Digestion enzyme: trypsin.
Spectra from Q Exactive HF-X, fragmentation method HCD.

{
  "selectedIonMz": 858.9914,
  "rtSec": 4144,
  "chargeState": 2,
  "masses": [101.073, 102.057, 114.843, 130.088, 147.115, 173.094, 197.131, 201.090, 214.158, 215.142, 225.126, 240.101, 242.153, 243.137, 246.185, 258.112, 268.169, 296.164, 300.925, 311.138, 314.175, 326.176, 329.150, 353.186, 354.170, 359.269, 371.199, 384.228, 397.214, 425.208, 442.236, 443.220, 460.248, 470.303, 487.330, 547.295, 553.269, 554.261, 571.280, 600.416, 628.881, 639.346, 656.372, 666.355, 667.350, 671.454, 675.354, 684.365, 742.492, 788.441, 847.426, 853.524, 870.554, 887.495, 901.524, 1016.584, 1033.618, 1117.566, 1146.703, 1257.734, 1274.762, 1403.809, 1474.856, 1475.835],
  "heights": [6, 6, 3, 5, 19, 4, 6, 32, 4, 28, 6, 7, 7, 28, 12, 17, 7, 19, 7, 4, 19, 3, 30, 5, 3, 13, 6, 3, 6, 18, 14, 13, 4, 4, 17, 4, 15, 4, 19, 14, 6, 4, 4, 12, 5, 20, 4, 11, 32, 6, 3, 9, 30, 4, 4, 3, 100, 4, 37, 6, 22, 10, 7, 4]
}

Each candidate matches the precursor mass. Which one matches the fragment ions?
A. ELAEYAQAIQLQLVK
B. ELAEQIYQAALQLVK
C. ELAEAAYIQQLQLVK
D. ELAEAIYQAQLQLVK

Candidate B. Per candidate, the matched b and y ions number 11 for A, 19 for B, 11 for C and 11 for D.

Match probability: 0.99
Labelled peaks: immonium Q (101.07), a1 (102.06), y1-NH3 (130.09), y1 (147.12), AE-CO internal (173.09), AE internal (201.09), QI-CO internal (214.16), a2 (215.14), b2-H2O (225.13), EQ-H2O internal (240.10), QI internal (242.15), b2 (243.14), y2 (246.19), EQ internal (258.11), b3-H2O (296.16), AEQ-H2O internal (311.14), b3 (314.18), AEQ internal (329.15), EQI-H2O internal (353.19), y3 (359.27), EQI internal (371.20), QAAL internal (384.23), b4-H2O (425.21), LAEQ internal (442.24), b4 (443.22), y4-NH3 (470.30), y4 (487.33), b5-H2O (553.27), b5 (571.28), y5 (600.42), a6 (656.37), b6-H2O (666.36), y6 (671.45), b6 (684.37), y7 (742.49), b7 (847.43), y8-NH3 (853.52), y8 (870.55), y9-NH3 (1016.58), y9 (1033.62), b10 (1117.57), y10 (1146.70), y11-NH3 (1257.73), y11 (1274.76), y12 (1403.81), y13 (1474.86)